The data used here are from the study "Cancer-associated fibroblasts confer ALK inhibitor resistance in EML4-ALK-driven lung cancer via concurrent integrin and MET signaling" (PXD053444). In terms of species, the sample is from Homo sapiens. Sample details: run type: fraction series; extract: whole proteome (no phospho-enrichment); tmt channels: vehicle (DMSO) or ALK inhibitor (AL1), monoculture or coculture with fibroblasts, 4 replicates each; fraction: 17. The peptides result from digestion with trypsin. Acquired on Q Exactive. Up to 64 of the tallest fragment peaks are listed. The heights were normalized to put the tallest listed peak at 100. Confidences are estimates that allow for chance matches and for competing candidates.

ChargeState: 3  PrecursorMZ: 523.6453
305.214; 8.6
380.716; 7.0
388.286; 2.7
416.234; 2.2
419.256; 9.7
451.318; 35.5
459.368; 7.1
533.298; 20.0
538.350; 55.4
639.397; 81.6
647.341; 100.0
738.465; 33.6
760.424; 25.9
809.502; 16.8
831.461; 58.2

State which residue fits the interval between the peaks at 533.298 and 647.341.
The spacing of 114.043 matches asparagine (N), whose residue mass is 114.043.

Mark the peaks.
{"y1 +K[TMTpro]": 451.318, "y2 +S": 538.350, "y3 +T": 639.397, "y4 +V": 738.465, "y5 +A": 809.502, "b1 +[TMTpro]-N": 419.256, "b2 +N": 533.298, "b3 +N": 647.341, "b4 +L": 760.424, "b5 +A": 831.461, "cleaved tag": 305.214}

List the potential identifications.
[TMTpro]-NNNLAVTSK[TMTpro]
Conf.: 99%
Next best: none close

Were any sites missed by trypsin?
No, none.

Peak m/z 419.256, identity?
The signal at m/z 419.256 corresponds to b1, namely the first residue (N), charge 1+.

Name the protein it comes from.
V-type proton ATPase subunit C 1 (ATP6V1C1, P21283), residues 29 to 37.